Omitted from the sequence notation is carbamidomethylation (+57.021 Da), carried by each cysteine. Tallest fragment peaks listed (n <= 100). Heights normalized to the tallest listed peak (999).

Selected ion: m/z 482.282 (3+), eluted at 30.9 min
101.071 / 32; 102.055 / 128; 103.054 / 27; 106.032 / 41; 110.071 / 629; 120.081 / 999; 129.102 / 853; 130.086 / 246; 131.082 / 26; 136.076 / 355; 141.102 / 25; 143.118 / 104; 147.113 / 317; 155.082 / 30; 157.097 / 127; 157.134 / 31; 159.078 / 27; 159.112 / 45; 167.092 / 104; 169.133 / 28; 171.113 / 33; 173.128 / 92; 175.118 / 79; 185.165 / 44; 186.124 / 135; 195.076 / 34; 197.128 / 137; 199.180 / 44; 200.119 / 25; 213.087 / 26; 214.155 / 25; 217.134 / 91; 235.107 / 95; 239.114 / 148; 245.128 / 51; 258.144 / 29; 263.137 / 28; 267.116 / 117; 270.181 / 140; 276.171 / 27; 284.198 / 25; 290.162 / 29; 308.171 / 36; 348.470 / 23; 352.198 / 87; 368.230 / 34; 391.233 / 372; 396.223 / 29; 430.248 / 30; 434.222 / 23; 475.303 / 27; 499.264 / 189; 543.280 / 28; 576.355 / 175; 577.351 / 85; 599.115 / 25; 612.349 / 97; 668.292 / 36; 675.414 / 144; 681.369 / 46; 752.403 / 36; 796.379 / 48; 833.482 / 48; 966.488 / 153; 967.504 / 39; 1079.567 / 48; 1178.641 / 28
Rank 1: HTIFLSAVGKPFK [confident, 99%]
Mods: none; Molecular formula: C70H109N17O16; Theoretical neutral mass: 1443.8238 Da; Explained intensity: 65%; Backbone bonds with an ion: 8 of 12; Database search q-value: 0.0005; Protein match: tRNA (guanine-N(1)-)-methyltransferase (trmD, O25766); Species: Helicobacter pylori; Observed mass: 1443.824 Da
Explained peaks:
H immonium	110.071
F immonium	120.081
y1-H2O	129.102
y1-NH3	130.086
internal SA-CO	131.082
internal AV-CO	143.118
y1	147.113
internal SA	159.078
internal AV	171.113
internal GK	186.124
internal PF-CO	217.134
b2	239.114
internal PF	245.128
internal SAV	258.144
y2-H2O	276.171
b3	352.198
y3	391.233
b4	499.264
y5	576.355
b5	612.349
y6	675.414
b6-H2O	681.369
b7-H2O	752.403
y8	833.482
Another precursor seems to contribute: VGVLIGIKYDNEK [z=3] - b2 157.097, y5 668.292, y6 796.379, y8 966.488, y9 1079.567

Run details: Protease for the digest: trypsin.